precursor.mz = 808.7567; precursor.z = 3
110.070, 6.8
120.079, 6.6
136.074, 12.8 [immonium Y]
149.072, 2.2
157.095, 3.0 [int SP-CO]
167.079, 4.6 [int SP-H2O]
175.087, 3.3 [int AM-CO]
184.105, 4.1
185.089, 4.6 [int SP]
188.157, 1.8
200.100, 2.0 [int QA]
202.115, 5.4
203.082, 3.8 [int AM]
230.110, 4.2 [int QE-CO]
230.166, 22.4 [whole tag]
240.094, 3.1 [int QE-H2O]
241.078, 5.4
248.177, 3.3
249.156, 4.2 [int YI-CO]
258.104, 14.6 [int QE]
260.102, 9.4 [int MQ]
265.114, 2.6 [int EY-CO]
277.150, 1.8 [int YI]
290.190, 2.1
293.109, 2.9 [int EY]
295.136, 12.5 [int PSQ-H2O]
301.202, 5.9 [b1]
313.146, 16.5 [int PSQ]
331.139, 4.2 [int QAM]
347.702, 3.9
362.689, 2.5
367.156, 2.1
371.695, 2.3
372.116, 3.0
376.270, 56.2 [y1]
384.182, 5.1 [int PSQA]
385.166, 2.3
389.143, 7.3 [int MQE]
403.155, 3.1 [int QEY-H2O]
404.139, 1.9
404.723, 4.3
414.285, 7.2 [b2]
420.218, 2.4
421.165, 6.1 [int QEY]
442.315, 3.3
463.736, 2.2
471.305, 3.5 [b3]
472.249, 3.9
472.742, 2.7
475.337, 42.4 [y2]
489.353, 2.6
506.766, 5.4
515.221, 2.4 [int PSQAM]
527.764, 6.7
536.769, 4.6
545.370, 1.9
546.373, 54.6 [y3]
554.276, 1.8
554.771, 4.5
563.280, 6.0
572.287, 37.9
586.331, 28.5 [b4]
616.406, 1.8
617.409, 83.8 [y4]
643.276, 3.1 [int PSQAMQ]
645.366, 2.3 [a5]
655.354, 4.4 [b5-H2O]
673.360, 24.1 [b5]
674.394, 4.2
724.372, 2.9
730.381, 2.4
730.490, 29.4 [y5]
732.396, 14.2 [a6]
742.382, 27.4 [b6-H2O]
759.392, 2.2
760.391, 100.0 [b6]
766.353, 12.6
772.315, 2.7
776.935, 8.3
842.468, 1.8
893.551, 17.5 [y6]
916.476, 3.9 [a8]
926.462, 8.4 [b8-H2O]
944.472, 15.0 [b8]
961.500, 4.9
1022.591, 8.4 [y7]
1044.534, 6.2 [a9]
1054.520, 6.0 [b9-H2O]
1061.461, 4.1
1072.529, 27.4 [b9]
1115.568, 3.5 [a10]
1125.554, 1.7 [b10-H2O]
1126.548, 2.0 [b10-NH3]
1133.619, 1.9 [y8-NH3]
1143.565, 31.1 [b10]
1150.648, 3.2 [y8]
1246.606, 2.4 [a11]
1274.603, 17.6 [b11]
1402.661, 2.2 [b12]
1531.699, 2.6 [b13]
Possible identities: {"(+229.16)-ALGDSSPSQAMQEYIAAVK(+229.16)": "confident"}
Modified residues: a TMT 6/10/11-plex tag on the N-terminus and a TMT 6/10/11-plex tag on K19
Mass error: -11.9 ppm
Backbone bonds with an ion: 17 of 18
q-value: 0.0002
Observed mass: 2423.248 Da
Order not shown by the fragments: P7-S8

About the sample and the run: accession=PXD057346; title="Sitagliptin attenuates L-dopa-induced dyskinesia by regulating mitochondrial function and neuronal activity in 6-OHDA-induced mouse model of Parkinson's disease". The sample was prepared from Mus musculus. Experimental condition: run type: fraction series; material: striatum; mixed conditions: vehicle + L-dopa and sitagliptin + L-dopa; fraction: fraction 07. Digestion enzyme: trypsin. Acquisition details: instrument Orbitrap Exploris 240, fragmentation HCD.